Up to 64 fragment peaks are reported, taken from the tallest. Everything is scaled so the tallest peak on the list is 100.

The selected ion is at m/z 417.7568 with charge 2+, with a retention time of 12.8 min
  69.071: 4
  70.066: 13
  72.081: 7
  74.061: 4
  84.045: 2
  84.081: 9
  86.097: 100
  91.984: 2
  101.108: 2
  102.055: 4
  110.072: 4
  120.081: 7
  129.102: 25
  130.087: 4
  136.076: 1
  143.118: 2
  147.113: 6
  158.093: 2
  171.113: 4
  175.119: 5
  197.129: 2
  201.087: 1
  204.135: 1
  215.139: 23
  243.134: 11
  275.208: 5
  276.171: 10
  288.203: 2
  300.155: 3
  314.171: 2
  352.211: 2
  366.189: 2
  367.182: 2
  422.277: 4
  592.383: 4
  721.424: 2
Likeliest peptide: IEAVFKK, 90%
Error: -2.4 ppm
Intensity explained: 84%
Matched peaks:
ion	m/z
Imm-L/I	86.097
y1-18	129.102
a2	215.139
b2	243.134
internal-FK	276.171
Imm-K-17	84.081
Imm-V	72.081
Imm-F	120.081
y1	147.113
y2	275.208
y5	592.383
internal-AV	171.113
y1-17	130.087
y3	422.277
Imm-E	102.055
internal-EAV	300.155
internal-AV-28	143.118
b3	314.171
Imm-E-18	84.045
y6-18(2+)	352.211
y6	721.424
Imm-K	101.108
internal-EA	201.087

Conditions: The digestion used trypsin. Fragment spectra were generated by HCD and measured on Q Exactive.